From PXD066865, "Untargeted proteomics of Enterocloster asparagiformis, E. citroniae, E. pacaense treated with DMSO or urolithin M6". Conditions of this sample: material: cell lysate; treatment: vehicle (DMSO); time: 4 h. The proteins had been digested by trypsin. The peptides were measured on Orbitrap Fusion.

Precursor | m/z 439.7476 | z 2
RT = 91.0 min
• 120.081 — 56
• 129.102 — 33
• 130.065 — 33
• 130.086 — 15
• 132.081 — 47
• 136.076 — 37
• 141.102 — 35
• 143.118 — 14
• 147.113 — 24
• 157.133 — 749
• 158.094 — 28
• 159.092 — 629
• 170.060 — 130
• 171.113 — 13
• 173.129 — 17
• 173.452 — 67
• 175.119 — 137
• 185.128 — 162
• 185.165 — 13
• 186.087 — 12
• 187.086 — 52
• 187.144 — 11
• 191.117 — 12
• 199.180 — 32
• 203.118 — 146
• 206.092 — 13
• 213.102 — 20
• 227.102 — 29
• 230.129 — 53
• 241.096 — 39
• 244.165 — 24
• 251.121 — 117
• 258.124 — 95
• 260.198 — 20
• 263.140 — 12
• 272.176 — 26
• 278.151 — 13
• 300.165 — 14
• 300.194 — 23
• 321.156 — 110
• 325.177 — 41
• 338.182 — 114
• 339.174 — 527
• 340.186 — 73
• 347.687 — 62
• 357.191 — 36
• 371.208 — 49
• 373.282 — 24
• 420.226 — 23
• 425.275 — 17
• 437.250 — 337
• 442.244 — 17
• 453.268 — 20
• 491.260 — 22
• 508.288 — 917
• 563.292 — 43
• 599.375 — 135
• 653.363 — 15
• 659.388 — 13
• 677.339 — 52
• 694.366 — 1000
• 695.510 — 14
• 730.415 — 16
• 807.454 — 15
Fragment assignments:
694.366,y5
508.288,y4
157.133,a2
159.092,imm. W
339.174,y5-NH3²⁺
437.250,y3
185.128,b2
175.119,y1
338.182,y2
321.156,y2-NH3
258.124,int(WA)
347.687,y5²⁺
230.129,int(WA-CO)
677.339,y5-NH3
371.208,b3
136.076,imm. Y
357.191,int(WAV)
158.094,y1-NH3
420.226,y3-NH3
491.260,y4-NH3
442.244,b4
807.454,y6
143.118,int(AV-CO)
171.113,int(AV)
263.140,int(VY)
Proposed sequence: ALWAVYR
ID confidence: 0.99
Molecular formula: C43H63N11O9
Theoretical neutral mass: 877.4810 Da
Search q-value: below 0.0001
Source protein: Peptidase dimerization domain protein (CLOSTASPAR_06475, C0DB20)
Species: [Clostridium] asparagiforme
Neutral mass: 877.481 Da